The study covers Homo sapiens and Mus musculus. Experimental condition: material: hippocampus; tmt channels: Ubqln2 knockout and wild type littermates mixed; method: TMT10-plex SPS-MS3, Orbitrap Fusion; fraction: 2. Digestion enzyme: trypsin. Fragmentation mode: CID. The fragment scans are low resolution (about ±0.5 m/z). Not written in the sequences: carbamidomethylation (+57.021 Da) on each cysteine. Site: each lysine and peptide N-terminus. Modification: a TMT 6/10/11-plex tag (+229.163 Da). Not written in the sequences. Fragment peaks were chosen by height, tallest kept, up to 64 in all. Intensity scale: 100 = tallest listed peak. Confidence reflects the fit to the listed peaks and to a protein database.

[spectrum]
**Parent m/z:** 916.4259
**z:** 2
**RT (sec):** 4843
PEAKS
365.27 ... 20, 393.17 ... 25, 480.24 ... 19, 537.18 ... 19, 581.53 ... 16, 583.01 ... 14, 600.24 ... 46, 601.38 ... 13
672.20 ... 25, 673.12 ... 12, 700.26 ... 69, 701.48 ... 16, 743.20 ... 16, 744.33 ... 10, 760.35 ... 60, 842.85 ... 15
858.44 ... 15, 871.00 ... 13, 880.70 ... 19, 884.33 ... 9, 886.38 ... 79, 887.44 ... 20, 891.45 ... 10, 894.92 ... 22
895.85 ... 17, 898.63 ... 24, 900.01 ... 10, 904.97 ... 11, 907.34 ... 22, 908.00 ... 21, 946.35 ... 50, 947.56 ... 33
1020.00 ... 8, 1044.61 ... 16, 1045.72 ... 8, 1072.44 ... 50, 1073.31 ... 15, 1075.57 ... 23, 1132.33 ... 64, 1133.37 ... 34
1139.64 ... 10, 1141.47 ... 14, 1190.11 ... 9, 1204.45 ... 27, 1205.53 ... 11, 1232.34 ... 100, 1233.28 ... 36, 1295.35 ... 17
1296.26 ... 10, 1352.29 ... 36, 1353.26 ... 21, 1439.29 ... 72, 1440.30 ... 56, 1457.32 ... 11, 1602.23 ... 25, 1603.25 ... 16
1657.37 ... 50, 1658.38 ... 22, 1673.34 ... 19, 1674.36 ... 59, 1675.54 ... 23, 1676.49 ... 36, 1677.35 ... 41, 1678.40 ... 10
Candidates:
  YSGYWWCPQAER, high, 99%
Modified residues: only the fixed ones; Monoisotopic mass: 1830.8351 Da; Neutral mass: 1830.837 Da; Residues the ladder does not order: P8-R12
Fragment ions: 1232.34 = b7+, 886.38 = b5+, 1439.29 = y11+, 700.26 = b4+, 1132.33 = y8+, 760.35 = y6+, 1440.30 = y11+ isotope, 1072.44 = b6+, 946.35 = y7+, 600.24 = y5+, 1352.29 = y10+, 1233.28 = b7+ isotope, 1133.37 = y8+ isotope, 1204.45 = a7+, 393.17 = b1+, 672.20 = a4+, 907.34 = precursor-H2O++, 1353.26 = y10+ isotope, 887.44 = b5+ isotope, 365.27 = a1+, 537.18 = b3+, 480.24 = b2+, 1295.35 = y9+, 743.20 = y6-NH3+, 858.44 = a5+, 1073.31 = b6+ isotope, 601.38 = y5+ isotope, 744.33 = y6-NH3+ isotope, 1296.26 = y9+ isotope